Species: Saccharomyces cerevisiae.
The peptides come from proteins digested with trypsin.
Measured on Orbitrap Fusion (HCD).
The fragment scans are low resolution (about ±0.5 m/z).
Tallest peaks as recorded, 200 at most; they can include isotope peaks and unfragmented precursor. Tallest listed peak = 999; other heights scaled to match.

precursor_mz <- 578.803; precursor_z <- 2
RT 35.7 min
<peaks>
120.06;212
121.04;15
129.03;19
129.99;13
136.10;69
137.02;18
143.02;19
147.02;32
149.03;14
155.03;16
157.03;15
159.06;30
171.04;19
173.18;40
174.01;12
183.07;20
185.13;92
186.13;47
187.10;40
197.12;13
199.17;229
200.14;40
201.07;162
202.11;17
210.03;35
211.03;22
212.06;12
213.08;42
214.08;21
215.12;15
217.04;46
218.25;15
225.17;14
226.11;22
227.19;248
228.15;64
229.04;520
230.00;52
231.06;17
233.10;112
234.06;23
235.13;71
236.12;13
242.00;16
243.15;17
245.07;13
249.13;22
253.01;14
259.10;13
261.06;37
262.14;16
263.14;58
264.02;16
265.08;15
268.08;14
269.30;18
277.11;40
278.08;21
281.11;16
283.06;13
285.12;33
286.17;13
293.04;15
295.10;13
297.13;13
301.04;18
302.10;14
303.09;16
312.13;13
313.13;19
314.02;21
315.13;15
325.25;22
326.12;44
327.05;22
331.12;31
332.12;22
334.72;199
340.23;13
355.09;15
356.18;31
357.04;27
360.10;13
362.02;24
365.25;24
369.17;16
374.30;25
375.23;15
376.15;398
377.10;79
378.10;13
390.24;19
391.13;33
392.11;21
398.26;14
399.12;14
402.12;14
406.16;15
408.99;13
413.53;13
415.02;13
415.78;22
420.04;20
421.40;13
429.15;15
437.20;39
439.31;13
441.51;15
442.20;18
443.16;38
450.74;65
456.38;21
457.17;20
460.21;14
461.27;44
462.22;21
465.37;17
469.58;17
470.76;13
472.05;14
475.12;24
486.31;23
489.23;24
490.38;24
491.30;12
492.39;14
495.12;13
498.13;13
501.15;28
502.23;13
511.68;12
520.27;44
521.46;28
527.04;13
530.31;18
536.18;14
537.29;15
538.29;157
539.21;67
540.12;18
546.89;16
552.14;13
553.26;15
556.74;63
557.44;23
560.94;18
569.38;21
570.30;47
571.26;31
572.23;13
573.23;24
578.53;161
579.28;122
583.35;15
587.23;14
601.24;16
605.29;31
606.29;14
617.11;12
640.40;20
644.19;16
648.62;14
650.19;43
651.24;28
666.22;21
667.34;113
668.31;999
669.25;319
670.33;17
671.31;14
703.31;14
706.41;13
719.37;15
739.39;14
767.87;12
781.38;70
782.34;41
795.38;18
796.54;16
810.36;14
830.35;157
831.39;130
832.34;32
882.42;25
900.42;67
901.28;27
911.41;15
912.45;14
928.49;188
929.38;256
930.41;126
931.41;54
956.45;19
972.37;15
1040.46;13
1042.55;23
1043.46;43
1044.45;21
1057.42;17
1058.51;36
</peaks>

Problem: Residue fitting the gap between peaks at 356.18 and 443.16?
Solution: Gap of 86.98 observed, consistent with residue mass 87.03 for serine (S).

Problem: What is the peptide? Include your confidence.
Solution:
#1 VEFIPQSGNR(+10)	firm, 99%

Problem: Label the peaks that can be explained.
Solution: 668.31 -> y6, 229.04 -> b2, 376.15 -> b3, 669.25 -> y6 13C, 120.06 -> immonium F, 334.72 -> y6(2+), 928.49 -> y8, 201.07 -> a2, 830.35 -> a8, 185.13 -> y1, 377.10 -> b3 13C, 781.38 -> y7, 461.27 -> a4, 782.34 -> y7 13C, 443.16 -> y4, 356.18 -> y3, 489.23 -> b4

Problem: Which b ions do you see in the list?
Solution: b2, b3 and b4.

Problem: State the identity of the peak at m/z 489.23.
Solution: m/z 489.23 corresponds to b4, i.e. the first 4 residues (VEFI), charge 1+.

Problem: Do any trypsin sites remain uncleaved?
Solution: No missed sites.

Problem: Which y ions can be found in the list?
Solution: y1, y3, y4, y6, y7 and y8.